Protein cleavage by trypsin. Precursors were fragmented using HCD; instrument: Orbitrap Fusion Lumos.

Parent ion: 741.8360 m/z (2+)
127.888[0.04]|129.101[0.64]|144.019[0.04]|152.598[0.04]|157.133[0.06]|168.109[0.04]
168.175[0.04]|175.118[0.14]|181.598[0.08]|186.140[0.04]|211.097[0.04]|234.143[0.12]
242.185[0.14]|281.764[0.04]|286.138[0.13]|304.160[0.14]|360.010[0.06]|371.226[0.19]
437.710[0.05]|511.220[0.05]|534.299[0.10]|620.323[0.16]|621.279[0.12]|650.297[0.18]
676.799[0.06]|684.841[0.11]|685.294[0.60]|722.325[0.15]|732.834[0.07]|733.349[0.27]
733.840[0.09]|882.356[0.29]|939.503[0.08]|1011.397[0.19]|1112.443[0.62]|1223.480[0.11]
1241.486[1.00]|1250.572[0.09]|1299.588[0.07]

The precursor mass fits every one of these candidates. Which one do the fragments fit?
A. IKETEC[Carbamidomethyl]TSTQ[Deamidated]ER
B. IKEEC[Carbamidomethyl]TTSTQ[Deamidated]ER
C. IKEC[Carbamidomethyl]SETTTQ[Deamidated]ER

Chosen: A (IKETEC[Carbamidomethyl]TSTQ[Deamidated]ER).

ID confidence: good
Peak annotations: 175.118 [y_1] | 304.160 [y_2] | 621.279 [y_5] | 722.325 [y_6] | 882.356 [y_7] | 1011.397 [y_8] | 1112.443 [y_9] | 1241.486 [y_10] | 685.294 [y_11++] | 242.185 [b_2] | 371.226 [b_3] | 1223.480 [y_10-H2O] | 732.834 [prec-H2O++]